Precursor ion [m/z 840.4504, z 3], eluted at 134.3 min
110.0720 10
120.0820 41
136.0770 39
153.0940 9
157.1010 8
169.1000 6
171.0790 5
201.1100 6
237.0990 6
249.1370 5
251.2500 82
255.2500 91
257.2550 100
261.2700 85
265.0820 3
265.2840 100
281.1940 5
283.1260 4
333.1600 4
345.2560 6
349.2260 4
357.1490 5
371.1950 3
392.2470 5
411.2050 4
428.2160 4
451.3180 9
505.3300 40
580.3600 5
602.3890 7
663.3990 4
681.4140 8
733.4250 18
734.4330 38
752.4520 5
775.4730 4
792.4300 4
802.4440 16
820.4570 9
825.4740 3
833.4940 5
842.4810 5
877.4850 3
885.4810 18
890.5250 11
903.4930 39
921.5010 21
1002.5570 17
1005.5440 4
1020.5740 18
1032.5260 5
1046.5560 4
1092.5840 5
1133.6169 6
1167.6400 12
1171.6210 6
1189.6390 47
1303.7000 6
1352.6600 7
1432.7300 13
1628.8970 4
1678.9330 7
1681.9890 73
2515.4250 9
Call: unknown
Measured neutral mass: 2518.329 Da

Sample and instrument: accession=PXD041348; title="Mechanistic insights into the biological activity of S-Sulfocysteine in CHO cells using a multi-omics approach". The sample was prepared from Cricetulus griseus. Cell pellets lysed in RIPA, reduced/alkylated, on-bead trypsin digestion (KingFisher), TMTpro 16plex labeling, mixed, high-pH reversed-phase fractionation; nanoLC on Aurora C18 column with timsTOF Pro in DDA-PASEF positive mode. The sample: run type: fraction series; strain: CHO-K1 GS; material: cells; extract: tryptic peptides, high pH reversed-phase fraction; fraction: fraction 3. Cleaved with trypsin. The data come from timsTOF Pro.